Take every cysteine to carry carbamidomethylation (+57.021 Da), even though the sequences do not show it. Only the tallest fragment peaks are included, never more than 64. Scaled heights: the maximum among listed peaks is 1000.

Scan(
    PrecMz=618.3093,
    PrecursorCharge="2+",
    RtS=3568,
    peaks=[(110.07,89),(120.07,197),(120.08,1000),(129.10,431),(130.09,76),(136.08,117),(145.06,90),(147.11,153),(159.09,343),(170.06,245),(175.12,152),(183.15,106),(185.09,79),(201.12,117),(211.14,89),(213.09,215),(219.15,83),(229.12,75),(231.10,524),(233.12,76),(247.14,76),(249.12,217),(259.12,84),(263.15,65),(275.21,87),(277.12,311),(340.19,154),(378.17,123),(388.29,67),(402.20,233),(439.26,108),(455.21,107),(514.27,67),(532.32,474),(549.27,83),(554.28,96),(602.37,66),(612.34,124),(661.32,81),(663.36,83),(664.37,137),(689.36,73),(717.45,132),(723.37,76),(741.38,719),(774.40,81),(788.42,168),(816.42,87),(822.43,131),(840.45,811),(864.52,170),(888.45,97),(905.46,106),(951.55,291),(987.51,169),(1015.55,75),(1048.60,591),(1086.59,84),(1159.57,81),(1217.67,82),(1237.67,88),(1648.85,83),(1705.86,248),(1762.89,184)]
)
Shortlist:
1) TGKDPIEVFET (secure)
Modified residues: none
Matched intensity: 38%
Bond coverage: 5 of 10
Neutral mass: 1234.604 Da
Termini: one end was not made by the enzyme
Order not shown by the fragments: T1-D4, P5-E7
Ion assignments: 120.07 [y1], 120.08 [F immonium], 231.10 [y2-H2O], 340.19 [internal PIE], 378.17 [y3-H2O], 402.20 [b4], 439.26 [internal PIEV], 455.21 [internal DPIE], 723.37 [b7-H2O], 741.38 [b7], 816.42 [y7-H2O], 822.43 [b8-H2O], 840.45 [b8], 987.51 [b9]

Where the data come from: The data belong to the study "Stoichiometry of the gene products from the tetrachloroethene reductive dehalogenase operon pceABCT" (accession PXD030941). Enzyme: trypsin. The instrument in this experiment was Orbitrap Exploris 480.